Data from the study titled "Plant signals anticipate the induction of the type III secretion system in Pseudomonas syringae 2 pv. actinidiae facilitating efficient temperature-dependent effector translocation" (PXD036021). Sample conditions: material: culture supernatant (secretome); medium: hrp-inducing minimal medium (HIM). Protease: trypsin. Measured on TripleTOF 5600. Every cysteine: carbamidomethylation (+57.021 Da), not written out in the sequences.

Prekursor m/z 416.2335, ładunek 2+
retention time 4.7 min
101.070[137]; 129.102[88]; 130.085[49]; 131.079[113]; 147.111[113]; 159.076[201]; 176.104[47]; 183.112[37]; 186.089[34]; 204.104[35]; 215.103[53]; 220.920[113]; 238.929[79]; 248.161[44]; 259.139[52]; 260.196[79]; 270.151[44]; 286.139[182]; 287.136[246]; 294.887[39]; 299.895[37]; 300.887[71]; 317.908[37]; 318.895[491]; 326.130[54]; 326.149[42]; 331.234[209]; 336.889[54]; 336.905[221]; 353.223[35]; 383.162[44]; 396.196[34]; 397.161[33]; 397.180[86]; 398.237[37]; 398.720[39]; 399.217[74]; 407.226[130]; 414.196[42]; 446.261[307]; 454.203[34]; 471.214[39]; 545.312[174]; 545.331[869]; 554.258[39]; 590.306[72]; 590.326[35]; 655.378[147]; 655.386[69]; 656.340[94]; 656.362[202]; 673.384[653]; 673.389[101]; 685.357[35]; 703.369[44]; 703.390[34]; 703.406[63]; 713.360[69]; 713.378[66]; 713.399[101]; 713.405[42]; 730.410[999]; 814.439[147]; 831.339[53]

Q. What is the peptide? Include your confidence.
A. TGQVDAIK
ID confidence: firm

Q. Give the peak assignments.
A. 101.070 (immonium Q); 129.102 (y1-H2O); 130.085 (y1-NH3); 147.111 (y1); 159.076 (b2); 186.089 (internal GQ); 215.103 (internal VD); 259.139 (a3); 260.196 (y2); 286.139 (internal VDA); 287.136 (b3); 331.234 (y3); 407.226 (precursor-H2O(2+)); 414.196 (internal QVDA); 446.261 (y4); 545.331 (y5); 554.258 (b6-H2O); 655.378 (y6-H2O); 656.362 (y6-NH3); 673.389 (y6); 685.357 (b7); 713.378 (y7-NH3); 730.410 (y7)